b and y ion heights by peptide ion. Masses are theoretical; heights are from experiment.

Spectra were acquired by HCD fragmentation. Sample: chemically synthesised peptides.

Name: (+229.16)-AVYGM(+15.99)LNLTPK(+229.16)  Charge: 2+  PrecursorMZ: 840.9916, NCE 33
BEGIN PEAKS
301.207(26%) (b(1))
376.276(9%) (y(1))
400.276(34%) (b(2))
473.328(100%) (y(2))
563.339(17%) (b(3))
574.376(19%) (y(3))
620.361(8%) (b(4))
687.460(6%) (y(4))
767.396(6%) (b(5))
801.503(9%) (y(5))
880.480(3%) (b(6))
914.587(4%) (y(6))
994.523(4%) (b(7))
1107.607(4%) (b(8))
1118.644(2%) (y(8))
1208.655(7%) (b(9))
1281.707(2%) (y(9))
END PEAKS

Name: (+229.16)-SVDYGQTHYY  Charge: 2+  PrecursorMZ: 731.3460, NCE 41
BEGIN PEAKS
182.081(2%) (y(1))
317.202(15%) (b(1))
345.145(4%) (y(2))
416.271(14%) (b(2))
482.203(4%) (y(3))
531.298(100%) (b(3))
559.277(2%) (b(8)++)
694.361(30%) (b(4))
751.382(37%) (b(5))
879.441(44%) (b(6))
980.489(16%) (b(7))
END PEAKS

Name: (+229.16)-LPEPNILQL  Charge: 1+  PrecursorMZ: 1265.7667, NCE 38
BEGIN PEAKS
260.160(3%) (y(2))
343.254(100%) (b(1))
373.245(2%) (y(3))
440.307(12%) (b(2))
569.350(48%) (b(3))
666.402(2%) (b(4))
697.424(5%) (y(6))
780.445(29%) (b(5))
893.529(11%) (b(6))
923.520(2%) (y(8))
1006.613(5%) (b(7))
1134.672(2%) (b(8))
END PEAKS

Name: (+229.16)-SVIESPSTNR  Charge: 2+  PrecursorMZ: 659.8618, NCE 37
BEGIN PEAKS
175.119(47%) (y(1))
289.162(8%) (y(2))
317.202(55%) (b(1))
390.210(5%) (y(3))
416.271(63%) (b(2))
477.242(3%) (y(4))
529.355(51%) (b(3))
574.294(30%) (y(5))
658.397(100%) (b(4))
661.326(88%) (y(6))
745.429(84%) (b(5))
790.369(34%) (y(7))
842.482(2%) (b(6))
903.453(41%) (y(8))
929.514(15%) (b(7))
1002.521(33%) (y(9))
1030.562(6%) (b(8))
1144.605(23%) (b(9))
END PEAKS

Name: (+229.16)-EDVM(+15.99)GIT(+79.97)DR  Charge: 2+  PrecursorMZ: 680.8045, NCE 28
BEGIN PEAKS
175.119(91%) (y(1))
290.146(100%) (y(2))
359.213(15%) (b(1))
471.160(5%) (y(3))
474.240(66%) (b(2))
573.308(15%) (b(3))
720.344(11%) (b(4))
777.365(7%) (b(5))
788.301(3%) (y(6))
887.369(8%) (y(7))
890.449(13%) (b(6))
1002.396(2%) (y(8))
1186.490(11%) (b(8))
END PEAKS

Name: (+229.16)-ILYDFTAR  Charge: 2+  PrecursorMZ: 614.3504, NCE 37
BEGIN PEAKS
175.119(77%) (y(1))
246.156(6%) (y(2))
343.254(39%) (b(1))
347.204(4%) (y(3))
456.338(27%) (b(2))
494.272(87%) (y(4))
609.299(8%) (y(5))
619.402(14%) (b(3))
734.429(100%) (b(4))
772.362(15%) (y(6))
881.497(23%) (b(5))
885.446(40%) (y(7))
982.545(16%) (b(6))
1053.582(14%) (b(7))
END PEAKS

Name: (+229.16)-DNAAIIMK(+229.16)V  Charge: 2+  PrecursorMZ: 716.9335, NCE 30
BEGIN PEAKS
345.197(76%) (b(1))
459.240(33%) (b(2))
475.344(42%) (y(2))
530.277(57%) (b(3))
601.314(83%) (b(4))
606.385(60%) (y(3))
658.394(100%) (b(8)++)
714.398(96%) (b(5))
719.469(73%) (y(4))
827.482(53%) (b(6))
832.553(28%) (y(5))
903.590(25%) (y(6))
958.523(23%) (b(7))
974.627(13%) (y(7))
1088.670(17%) (y(8))
END PEAKS